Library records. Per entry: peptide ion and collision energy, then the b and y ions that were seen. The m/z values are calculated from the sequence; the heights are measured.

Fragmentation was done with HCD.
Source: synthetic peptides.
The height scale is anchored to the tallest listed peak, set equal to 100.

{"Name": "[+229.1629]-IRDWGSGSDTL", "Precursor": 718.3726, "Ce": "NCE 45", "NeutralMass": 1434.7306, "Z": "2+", "mz_array": [132.10, 233.15, 343.25, 429.25, 472.76, 499.36, 501.27, 544.79, 602.30, 614.38, 800.46, 857.48, 944.52, 1001.54, 1203.60], "intensity_array": [62, 67, 100, 18, 21, 64, 26, 26, 97, 54, 8, 13, 8, 10, 23], "ion": ["y1", "y2", "b1", "b5^2", "b6^2", "b2", "b7^2", "b8^2", "b9^2", "b3", "b4", "b5", "b6", "b7", "b9"]}

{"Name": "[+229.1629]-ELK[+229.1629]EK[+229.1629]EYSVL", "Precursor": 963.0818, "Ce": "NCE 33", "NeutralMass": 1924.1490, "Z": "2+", "mz_array": [359.21, 472.30, 658.43, 722.95, 727.44, 783.98, 804.48, 829.55, 848.00, 897.53, 958.60, 967.57, 1096.61], "intensity_array": [7, 9, 18, 52, 6, 29, 44, 10, 83, 100, 9, 19, 8], "ion": ["b1", "b2", "b5^2", "b6^2", "y8^2", "y9^2", "b7^2", "b3", "b8^2", "b9^2", "b4", "y6", "y7"]}

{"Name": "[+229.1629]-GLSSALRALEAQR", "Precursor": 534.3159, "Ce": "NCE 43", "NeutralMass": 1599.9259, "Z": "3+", "mz_array": [175.12, 287.19, 303.18, 374.21, 400.28, 422.24, 457.78, 478.79, 487.31, 493.30, 503.26, 514.30, 549.85, 557.82, 574.34, 601.34, 614.37, 616.34, 645.38, 649.89, 657.88, 687.38, 713.91, 758.46, 914.56, 1027.60, 1114.63], "intensity_array": [100, 14, 6, 51, 19, 4, 27, 4, 23, 15, 30, 3, 20, 3, 50, 10, 84, 27, 65, 18, 3, 54, 17, 12, 2, 2, 2], "ion": ["y1", "b1", "y2", "y3", "b2", "y7^2", "b7^2", "y8^2", "b3", "b8^2", "y4", "y9^2", "b9^2", "y10^2", "b4", "y11^2", "b10^2", "y5", "b5", "b11^2", "y12^2", "y6", "b12^2", "b6", "b7", "y9", "y10"]}

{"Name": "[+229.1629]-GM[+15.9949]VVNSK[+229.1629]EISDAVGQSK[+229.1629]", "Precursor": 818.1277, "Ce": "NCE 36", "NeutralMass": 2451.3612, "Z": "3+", "mz_array": [287.19, 376.28, 434.23, 463.31, 533.30, 591.37, 595.85, 632.36, 648.39, 660.37, 716.92, 746.41, 747.46, 760.43, 810.47, 817.94, 853.46, 853.99, 903.00, 911.01, 931.51, 933.52, 960.54, 995.54, 1010.08, 1020.55, 1133.64, 1262.68], "intensity_array": [13, 39, 9, 35, 4, 13, 4, 9, 78, 22, 9, 9, 30, 9, 17, 100, 17, 22, 13, 17, 13, 17, 17, 4, 13, 43, 22, 13], "ion": ["b1", "y1", "b2", "y2", "b3", "y3", "b7^2", "b4", "y4", "b8^2", "b9^2", "b5", "y5", "b10^2", "y11^2", "b11^2", "b12^2", "y12^2", "b13^2", "y13^2", "b14^2", "y7", "y14^2", "b15^2", "y15^2", "y8", "y9", "y10"]}

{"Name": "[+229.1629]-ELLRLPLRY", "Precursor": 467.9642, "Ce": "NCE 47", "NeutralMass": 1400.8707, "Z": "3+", "mz_array": [182.08, 274.66, 338.18, 359.21, 371.24, 427.79, 451.27, 472.30, 476.31, 522.34, 532.86, 548.32, 585.38, 661.40, 741.48], "intensity_array": [5, 2, 5, 100, 69, 11, 11, 95, 5, 3, 6, 41, 38, 15, 2], "ion": ["y1", "y4^2", "y2", "b1", "b4^2", "b5^2", "y3", "b2", "b6^2", "y8^2", "b7^2", "y4", "b3", "y5", "b4"]}